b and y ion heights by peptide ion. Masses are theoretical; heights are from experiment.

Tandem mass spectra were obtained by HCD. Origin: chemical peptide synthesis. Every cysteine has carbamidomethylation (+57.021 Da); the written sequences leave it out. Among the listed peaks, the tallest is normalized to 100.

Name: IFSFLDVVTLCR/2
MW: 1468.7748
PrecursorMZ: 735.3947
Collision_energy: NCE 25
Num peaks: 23
175.1190 5 y(1)
261.1598 56 b(2)
335.1496 12 y(2)
348.1918 28 b(3)
448.2337 15 y(3)
488.2682 2 y(8)^2
495.2602 19 b(4)
549.2814 52 y(4)
561.8024 2 y(9)^2
605.3184 4 y(10)^2
608.3442 11 b(5)
648.3497 65 y(5)
678.8527 7 y(11)^2
723.3712 10 b(6)
747.4182 31 y(6)
822.4396 9 b(7)
862.4451 100 y(7)
921.5081 3 b(8)
975.5292 60 y(8)
1022.5557 1 b(9)
1122.5975 30 y(9)
1209.6296 100 y(10)
1356.6980 9 y(11)

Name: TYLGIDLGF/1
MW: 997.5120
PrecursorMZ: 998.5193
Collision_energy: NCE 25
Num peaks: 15
166.0863 3 y(1)
223.1077 4 y(2)
265.1183 25 b(2)
336.1918 8 y(3)
378.2024 24 b(3)
435.2238 63 b(4)
451.2187 9 y(4)
548.3079 35 b(5)
564.3028 8 y(5)
621.3243 12 y(6)
663.3348 100 b(6)
734.4083 43 y(7)
776.4189 36 b(7)
833.4404 21 b(8)
897.4716 3 y(8)

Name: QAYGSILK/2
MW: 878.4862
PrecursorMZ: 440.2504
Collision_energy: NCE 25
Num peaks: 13
147.1128 37 y(1)
200.1030 11 b(2)
260.1969 25 y(2)
340.7025 59 y(6)^2
363.1663 3 b(3)
373.2809 10 y(3)
376.2211 2 y(7)^2
460.3130 18 y(4)
517.3344 100 y(5)
620.3038 1 b(6)
680.3978 67 y(6)
733.3879 2 b(7)
751.4349 12 y(7)

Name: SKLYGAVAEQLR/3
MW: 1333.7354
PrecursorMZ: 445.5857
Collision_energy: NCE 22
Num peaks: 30
175.1190 6 y(1)
208.6344 1 y(3)^2
216.1343 2 b(2)
273.1557 3 y(4)^2
288.2030 7 y(2)
308.6743 25 y(5)^2
310.6738 5 b(6)^2
329.2183 1 b(3)
358.2085 11 y(6)^2
360.2080 8 b(7)^2
393.7271 1 y(7)^2
395.7265 3 b(8)^2
416.2616 30 y(3)
422.2378 1 y(8)^2
460.2478 1 b(9)^2
492.2816 2 b(4)
503.7694 1 y(9)^2
524.2771 1 b(10)^2
545.3042 55 y(4)
549.3031 5 b(5)
616.3413 100 y(5)
620.3402 84 b(6)
624.3589 1 y(11)^2
715.4097 7 y(6)
719.4086 36 b(7)
786.4468 1 y(7)
790.4457 6 b(8)
843.4683 1 y(8)
919.4883 1 b(9)
1047.5470 1 b(10)

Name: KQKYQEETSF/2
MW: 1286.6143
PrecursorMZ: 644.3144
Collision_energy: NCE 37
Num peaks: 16
166.0863 100 y(1)
253.1183 88 y(2)
257.1608 22 b(2)
338.6925 2 b(5)^2
354.1660 6 y(3)
385.2558 13 b(3)
467.7351 6 b(7)^2
518.2589 4 b(8)^2
548.3191 10 b(4)
561.7749 2 b(9)^2
676.3777 10 b(5)
805.4203 12 b(6)
934.4629 16 b(7)
1031.4680 5 y(8)
1035.5105 8 b(8)
1122.5426 4 b(9)

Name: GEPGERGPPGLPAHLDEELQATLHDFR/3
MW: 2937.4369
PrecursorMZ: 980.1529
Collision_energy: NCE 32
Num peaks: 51
175.1190 13 y(1)
187.0713 4 b(2)
284.1241 3 b(3)
322.1874 100 y(2)
437.2143 13 y(3)
439.2118 2 b(9)^2
524.2645 5 b(11)^2
550.7960 2 y(9)^2
572.7909 3 b(12)^2
574.2732 20 y(4)
608.3094 7 b(13)^2
626.2892 7 b(6)
676.8389 50 b(14)^2
679.8386 3 y(11)^2
683.3107 6 b(7)
687.3573 12 y(5)
733.3810 25 b(15)^2
737.3521 2 y(12)^2
780.3635 4 b(8)
788.4050 24 y(6)
790.8944 32 b(16)^2
793.8941 4 y(13)^2
855.4157 27 b(17)^2
859.4421 39 y(7)
862.4235 23 y(14)^2
919.9370 44 b(18)^2
934.4377 7 b(10)
946.4685 33 y(16)^2
976.4791 25 b(19)^2
987.5007 36 y(8)
1031.5212 4 y(18)^2
1040.5083 20 b(20)^2
1047.5217 55 b(11)
1076.0269 11 b(21)^2
1100.5847 27 y(9)
1126.5508 7 b(22)^2
1128.5740 6 y(20)^2
1157.0847 4 y(21)^2
1183.0928 4 b(23)^2
1215.6117 35 b(13)
1229.6273 16 y(10)
1251.6222 4 b(24)^2
1309.1357 23 b(25)^2
1352.6705 6 b(14)
1358.6699 16 y(11)
1376.6937 5 y(25)^2
1382.6699 4 b(26)^2
1473.6969 39 y(12)
1580.7816 3 b(16)
1586.7809 23 y(13)
1794.8770 3 y(15)

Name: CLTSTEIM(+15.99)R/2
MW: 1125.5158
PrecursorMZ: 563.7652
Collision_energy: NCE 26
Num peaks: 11
175.1190 2 y(1)
274.1220 41 b(2)
322.1544 2 y(2)
375.1697 21 b(3)
427.2078 3 y(7)^2
435.2384 7 y(3)
564.2810 38 y(4)
665.3287 12 y(5)
752.3607 35 y(6)
853.4084 100 y(7)
966.4924 3 y(8)

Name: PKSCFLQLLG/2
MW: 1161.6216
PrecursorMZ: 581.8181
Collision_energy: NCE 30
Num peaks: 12
189.1234 62 y(2)
226.1550 9 b(2)
302.2074 4 y(3)
367.1887 6 b(6)^2
431.2180 33 b(7)^2
473.2177 5 b(4)
487.7600 27 b(8)^2
544.3021 4 b(9)^2
620.2861 9 b(5)
733.3702 32 b(6)
861.4287 80 b(7)
974.5128 100 b(8)

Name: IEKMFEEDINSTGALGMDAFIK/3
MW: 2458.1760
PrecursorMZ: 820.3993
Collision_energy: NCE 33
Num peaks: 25
147.1128 19 y(1)
243.1339 21 b(2)
260.1969 17 y(2)
371.2289 7 b(3)
407.2653 15 y(3)
447.7413 3 y(8)^2
478.3024 24 y(4)
502.2694 12 b(4)
511.7286 9 b(8)^2
593.3293 16 y(5)
625.2921 4 b(10)^2
649.3378 8 b(5)
668.8081 2 b(11)^2
724.3698 15 y(6)
778.3804 11 b(6)
781.3913 100 y(7)
894.4753 40 y(8)
907.4230 8 b(7)
965.5125 17 y(9)
1022.5339 51 y(10)
1123.5817 16 y(11)
1135.5339 11 b(9)
1210.6136 11 y(12)
1249.5769 7 b(10)
1324.6566 8 y(13)

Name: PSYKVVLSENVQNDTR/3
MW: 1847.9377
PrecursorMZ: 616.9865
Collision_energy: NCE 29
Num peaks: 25
175.1190 17 y(1)
185.0921 13 b(2)
276.1666 48 y(2)
348.1554 5 b(3)
391.1936 9 y(3)
394.2393 6 b(7)^2
476.2504 13 b(4)
502.2766 12 b(9)^2
505.2365 47 y(4)
559.2980 25 b(10)^2
575.3188 16 b(5)
608.8323 25 b(11)^2
633.2951 100 y(5)
674.3872 17 b(6)
732.3635 31 y(6)
787.4713 18 b(7)
832.9338 5 y(14)^2
837.9203 6 b(15)^2
846.4064 26 y(7)
876.4498 12 y(15)^2
975.4490 9 y(8)
1003.5459 10 b(9)
1062.4811 11 y(9)
1117.5887 16 b(10)
1274.6335 4 y(11)

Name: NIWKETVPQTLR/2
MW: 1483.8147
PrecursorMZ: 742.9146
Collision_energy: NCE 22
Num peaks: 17
175.1190 9 y(1)
228.1343 24 b(2)
389.2507 5 y(3)
414.2136 32 b(3)
536.3115 12 y(9)^2
542.3085 5 b(4)
614.3621 75 y(5)
629.3511 100 y(10)^2
671.3511 24 b(5)
685.8932 11 y(11)^2
713.4304 14 y(6)
772.3988 8 b(6)
814.4781 25 y(7)
871.4672 26 b(7)
943.5208 64 y(8)
1071.6157 35 y(9)
1257.6949 15 y(10)